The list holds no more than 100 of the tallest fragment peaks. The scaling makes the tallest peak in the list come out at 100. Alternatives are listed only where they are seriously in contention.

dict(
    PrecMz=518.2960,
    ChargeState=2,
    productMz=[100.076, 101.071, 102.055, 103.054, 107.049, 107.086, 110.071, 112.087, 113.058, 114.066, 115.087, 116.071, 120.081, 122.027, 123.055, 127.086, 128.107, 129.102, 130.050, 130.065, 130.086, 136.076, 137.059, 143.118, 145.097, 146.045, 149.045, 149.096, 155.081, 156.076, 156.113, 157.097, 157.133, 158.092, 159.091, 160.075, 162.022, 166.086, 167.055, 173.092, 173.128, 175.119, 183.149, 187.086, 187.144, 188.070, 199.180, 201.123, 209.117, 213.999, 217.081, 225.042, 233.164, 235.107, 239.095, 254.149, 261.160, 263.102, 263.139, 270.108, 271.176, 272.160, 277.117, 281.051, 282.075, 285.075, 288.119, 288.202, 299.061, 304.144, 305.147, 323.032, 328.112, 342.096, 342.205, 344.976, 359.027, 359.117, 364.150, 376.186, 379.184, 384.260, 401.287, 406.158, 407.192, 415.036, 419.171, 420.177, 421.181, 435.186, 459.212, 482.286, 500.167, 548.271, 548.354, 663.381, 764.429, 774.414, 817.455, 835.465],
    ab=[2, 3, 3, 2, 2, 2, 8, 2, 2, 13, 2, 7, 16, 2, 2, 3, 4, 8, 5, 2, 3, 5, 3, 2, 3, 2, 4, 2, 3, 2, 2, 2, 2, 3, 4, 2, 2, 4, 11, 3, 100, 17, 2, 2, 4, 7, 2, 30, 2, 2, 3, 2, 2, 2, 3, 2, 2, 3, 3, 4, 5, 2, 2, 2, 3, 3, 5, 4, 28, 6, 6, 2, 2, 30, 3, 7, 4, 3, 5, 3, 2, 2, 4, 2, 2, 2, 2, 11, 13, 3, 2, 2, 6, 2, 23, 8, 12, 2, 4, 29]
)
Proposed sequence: SLATDFIIR (prob. 0.99)
Modifications: none
Theoretical neutral mass: 1034.5760 Da
Precursor error: +1.4 ppm
Bonds covered: 7 of 8
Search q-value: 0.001
Observed mass: 1034.577 Da
Cleavage: one end was not made by the enzyme
Peak identities:
112.09: immonium R-NH3
120.08: immonium F
145.10: internal-AT-CO
155.08: internal-AT-H2O
158.09: y1-NH3+
173.09: internal-AT
173.13: a2+
175.12: y1+
201.12: b2+
217.08: internal-TD
233.16: internal-FI-CO
235.11: internal-DF-CO
254.15: b3-H2O+
261.16: internal-FI
263.10: internal-DF
270.11: internal-ATD-H2O
271.18: y2-NH3+
272.16: b3+
288.12: internal-ATD
288.20: y2+
364.15: internal-TDF
376.19: internal-DFI
384.26: y3-NH3+
401.29: y3+
435.19: internal-ATDF
548.35: y4+
663.38: y5+
764.43: y6+
817.46: y7-H2O+
835.47: y7+

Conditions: Material from Rattus norvegicus was analysed. Sample details: method: nanoLC-MS/MS, data-dependent acquisition, label-free. The protease here was trypsin.